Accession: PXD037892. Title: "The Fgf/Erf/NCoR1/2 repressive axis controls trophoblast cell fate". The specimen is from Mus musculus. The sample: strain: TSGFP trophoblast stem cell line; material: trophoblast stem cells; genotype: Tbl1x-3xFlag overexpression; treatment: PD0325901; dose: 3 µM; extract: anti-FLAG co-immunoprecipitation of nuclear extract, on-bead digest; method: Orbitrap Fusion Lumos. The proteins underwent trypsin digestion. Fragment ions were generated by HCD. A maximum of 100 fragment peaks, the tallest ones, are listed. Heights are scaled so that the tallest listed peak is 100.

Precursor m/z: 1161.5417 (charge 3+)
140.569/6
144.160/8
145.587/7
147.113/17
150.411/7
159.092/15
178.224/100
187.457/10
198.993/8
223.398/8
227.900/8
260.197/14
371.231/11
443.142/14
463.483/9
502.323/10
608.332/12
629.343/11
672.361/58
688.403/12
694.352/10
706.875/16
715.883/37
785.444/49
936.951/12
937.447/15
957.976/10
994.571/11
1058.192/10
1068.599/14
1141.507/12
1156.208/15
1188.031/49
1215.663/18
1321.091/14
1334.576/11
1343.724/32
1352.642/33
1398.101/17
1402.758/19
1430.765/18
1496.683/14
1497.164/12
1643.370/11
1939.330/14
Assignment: [Gln->pyro-Glu]-QLPVAHRPSVFQSPDDDEEEDYEQWLEIK (strong)
Mods: cyclisation to pyroglutamate on the N-terminus
Intensity explained: 62%
Bond coverage: 13 of 28
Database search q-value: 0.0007
Organism: Mus musculus
Annotated peaks: 147.113: y1 | 159.092: immonium W | 260.197: y2 | 371.231: y3-H2O | 443.142: internal PDDD | 502.323: y4 | 608.332: b11(2+) | 629.343: b6 | 672.361: b12(2+) | 688.403: y5 | 706.875: b13-H2O(2+) | 715.883: b13(2+) | 785.444: b7 | 936.951: b17(2+) | 937.447: b17(2+) isotope | 1068.599: b10 | 1188.031: b21(2+) | 1215.663: b11 | 1343.724: b12 | 1352.642: y10 | 1398.101: b24(2+) | 1402.758: a13 | 1430.765: b13